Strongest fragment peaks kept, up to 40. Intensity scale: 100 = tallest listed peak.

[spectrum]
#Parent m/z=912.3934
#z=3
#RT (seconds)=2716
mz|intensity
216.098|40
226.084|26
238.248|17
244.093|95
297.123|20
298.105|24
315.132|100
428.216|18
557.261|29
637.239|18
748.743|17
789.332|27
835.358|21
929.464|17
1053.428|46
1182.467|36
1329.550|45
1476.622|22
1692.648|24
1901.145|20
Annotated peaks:
315.132 → b3
244.093 → b2
1053.428 → y8
1329.550 → y10
216.098 → a2
1182.467 → y9
557.261 → b5
789.332 → y12^2+
226.084 → b2-H2O
298.105 → b3-NH3
1476.622 → y11
835.358 → y6
297.123 → b3-H2O
428.216 → b4
Shortlist:
- NEALENAGMLDTFFESMYDHMNR, probability 99%
Mass error: +4.5 ppm | Matched intensity: 83% | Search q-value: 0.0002 | Residues whose order the peaks leave open: N1-E2, N6-D11, S16-M17, Y18-R23

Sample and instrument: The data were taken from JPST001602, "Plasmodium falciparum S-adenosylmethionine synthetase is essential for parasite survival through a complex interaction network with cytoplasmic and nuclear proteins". Recorded for this sample: organism: Plasmodium falciparum; strain: NF54; extract: streptavidin pull-down of biotinylated proteins; method: nanoLC-MS/MS Orbitrap Exploris 480 DDA positive mode. Protein cleavage by trypsin. Frag. method: HCD.